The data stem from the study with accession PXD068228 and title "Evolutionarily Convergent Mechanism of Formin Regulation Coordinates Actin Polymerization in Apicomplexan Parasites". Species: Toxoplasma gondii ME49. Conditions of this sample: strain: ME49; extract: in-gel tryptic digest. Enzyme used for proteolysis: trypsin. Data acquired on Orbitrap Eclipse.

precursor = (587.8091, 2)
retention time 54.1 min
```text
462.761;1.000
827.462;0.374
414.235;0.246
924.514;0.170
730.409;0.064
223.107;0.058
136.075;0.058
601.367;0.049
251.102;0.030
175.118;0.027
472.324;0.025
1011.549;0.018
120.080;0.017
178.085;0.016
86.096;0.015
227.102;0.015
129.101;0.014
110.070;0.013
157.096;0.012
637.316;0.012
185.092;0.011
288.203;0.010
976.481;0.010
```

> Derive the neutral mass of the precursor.
Taking the proton mass 1.00728 off the m/z and then multiplying by 2 gives 1173.604 Da.

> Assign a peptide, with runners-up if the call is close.
YSPPEEAILR, secure

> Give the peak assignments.
ion	m/z
y1	175.118
y2	288.203
y4	472.324
y5	601.367
y6	730.409
y7	827.462
y7++	414.235
y8	924.514
y8++	462.761
y9	1011.549
b2	251.102
a2	223.107
int. SP-CO	157.096
int. SP	185.092
int. PE	227.102
int. PPEEAI	637.316
imm L/I	86.096
imm Y	136.075

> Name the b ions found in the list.
b2.

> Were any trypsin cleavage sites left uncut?
No missed sites.

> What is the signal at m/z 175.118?
m/z 175.118 represents y1, namely the last residue (R), charge 1+.